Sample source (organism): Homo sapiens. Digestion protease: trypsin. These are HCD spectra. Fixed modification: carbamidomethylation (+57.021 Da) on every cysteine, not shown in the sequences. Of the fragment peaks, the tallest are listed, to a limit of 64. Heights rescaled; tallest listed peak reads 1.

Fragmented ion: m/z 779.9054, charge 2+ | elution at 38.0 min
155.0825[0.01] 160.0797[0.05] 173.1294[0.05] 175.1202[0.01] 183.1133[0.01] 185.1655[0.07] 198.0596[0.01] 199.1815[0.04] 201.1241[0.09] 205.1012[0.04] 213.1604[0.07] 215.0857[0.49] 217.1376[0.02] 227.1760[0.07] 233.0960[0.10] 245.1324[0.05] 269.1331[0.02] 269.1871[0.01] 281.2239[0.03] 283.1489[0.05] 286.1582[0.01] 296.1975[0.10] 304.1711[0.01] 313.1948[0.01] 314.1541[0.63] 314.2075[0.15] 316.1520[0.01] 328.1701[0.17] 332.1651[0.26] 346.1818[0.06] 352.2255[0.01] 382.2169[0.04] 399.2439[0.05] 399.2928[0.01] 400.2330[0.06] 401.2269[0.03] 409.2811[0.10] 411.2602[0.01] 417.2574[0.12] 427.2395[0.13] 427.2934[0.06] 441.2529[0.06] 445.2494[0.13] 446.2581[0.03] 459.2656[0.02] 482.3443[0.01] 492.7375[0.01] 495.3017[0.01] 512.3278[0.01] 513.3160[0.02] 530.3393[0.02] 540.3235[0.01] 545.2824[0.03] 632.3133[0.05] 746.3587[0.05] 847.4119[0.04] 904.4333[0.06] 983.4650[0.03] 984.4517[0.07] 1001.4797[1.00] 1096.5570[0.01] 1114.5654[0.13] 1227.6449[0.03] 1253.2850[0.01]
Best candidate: MTVILPGTNSQNQR (near certain, 99%)
Chemical formula: C64H111N21O22S
Monoisotopic mass: 1557.7933 Da
Precursor mass error: +1.9 ppm
Share of listed intensity explained: 81%
Backbone bonds with an ion: 10 of 13
From protein: Tubby-related protein 2 (TULP2, O00295)
Location: 405-418
Protein's organism: Homo sapiens
Fragment matches: 1001.48 y9, 314.15 b3-18, 215.09 b2-18, 332.17 b3, 314.21 internal-TVI, 427.24 b4-18, 1114.57 y10, 445.25 b4, 417.26 a4, 296.20 internal-TVI-18, 233.10 b2, 201.12 internal-TV, 213.16 internal-VI, 185.17 internal-VI-28, 984.45 y9-17, 227.18 internal-IL, 904.43 y8, 427.29 internal-TVIL, 746.36 y6, 173.13 internal-TV-28, 632.31 y5, 199.18 internal-IL-28, 205.10 a2, 847.41 y7, 983.47 y9-18, 545.28 y4, 1227.64 y11, 1096.56 y10-18, 540.32 b5-18, 183.11 internal-TV-18, 155.08 internal-PG, 304.17 a3, 492.74 y9-17^2, 175.12 y1